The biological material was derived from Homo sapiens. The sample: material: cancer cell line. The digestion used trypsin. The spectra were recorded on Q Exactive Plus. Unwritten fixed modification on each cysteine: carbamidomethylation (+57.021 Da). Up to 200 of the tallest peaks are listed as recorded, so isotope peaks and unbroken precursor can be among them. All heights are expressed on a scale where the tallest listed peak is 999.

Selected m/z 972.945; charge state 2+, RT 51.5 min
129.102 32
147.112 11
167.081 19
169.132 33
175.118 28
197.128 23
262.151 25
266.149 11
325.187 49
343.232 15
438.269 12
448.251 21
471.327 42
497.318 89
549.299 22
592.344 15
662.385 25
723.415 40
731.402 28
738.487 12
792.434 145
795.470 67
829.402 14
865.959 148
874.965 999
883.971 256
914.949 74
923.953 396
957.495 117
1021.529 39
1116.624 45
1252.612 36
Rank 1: LGGLRPES[Phospho]PES[Phospho]LTSVSR
Confidence: very high
Mods: phosphorylation on S8 and phosphorylation on S11
Formula: C75H131N23O33P2
Monoisotopic mass: 1943.8755 Da
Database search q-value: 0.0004
Measured neutral mass: 1943.875 Da
Ion assignments: 175.118: y1+, 262.151: y2+, 448.251: y4+, 497.318: b5+, 549.299: y5+, 662.385: y6+, 723.415: b7+, 731.402: y7-H3PO4+, 792.434: b8-H3PO4+, 923.953: parent-H3PO4++, 957.495: y9-H3PO4+